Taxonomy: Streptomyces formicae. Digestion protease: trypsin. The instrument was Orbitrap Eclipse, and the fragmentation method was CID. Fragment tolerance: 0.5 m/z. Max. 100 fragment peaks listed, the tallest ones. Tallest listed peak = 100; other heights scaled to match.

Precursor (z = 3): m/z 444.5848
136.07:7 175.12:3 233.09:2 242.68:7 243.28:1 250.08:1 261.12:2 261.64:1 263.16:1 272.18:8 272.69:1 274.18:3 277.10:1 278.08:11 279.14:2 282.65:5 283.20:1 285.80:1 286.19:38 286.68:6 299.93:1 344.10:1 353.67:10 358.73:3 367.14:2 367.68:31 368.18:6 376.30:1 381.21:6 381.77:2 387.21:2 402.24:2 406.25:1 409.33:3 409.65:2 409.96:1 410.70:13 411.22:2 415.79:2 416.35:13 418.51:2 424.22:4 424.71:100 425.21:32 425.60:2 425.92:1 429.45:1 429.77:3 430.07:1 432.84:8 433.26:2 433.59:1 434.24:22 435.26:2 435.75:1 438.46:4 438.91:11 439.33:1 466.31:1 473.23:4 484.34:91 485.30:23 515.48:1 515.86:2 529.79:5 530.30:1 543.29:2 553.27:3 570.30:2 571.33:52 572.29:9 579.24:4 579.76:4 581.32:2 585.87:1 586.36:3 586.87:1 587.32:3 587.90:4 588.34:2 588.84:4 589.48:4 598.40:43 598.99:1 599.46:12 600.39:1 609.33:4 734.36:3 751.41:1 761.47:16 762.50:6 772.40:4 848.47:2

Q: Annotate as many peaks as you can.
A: 424.71 [b4++], 484.34 [y4], 571.33 [b2], 598.40 [y5], 286.19 [b2++], 367.68 [b3++], 485.30 [y4 iso1], 434.24 [b1], 761.47 [y6], 438.91 [p-H2O+++], 572.29 [b2 iso1], 242.68 [y4++], 136.07 [immonium Y], 762.50 [y6 iso1], 381.21 [y6++], 529.79 [b6++], 473.23 [b5++], 175.12 [y1], 274.18 [y2], 734.36 [b3], 553.27 [b2-H2O], 848.47 [b4], 387.21 [y3], 543.29 [a2], 435.26 [b1 iso1]

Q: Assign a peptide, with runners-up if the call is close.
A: [TMTpro]-EHYNPIVR
ID confidence: 99%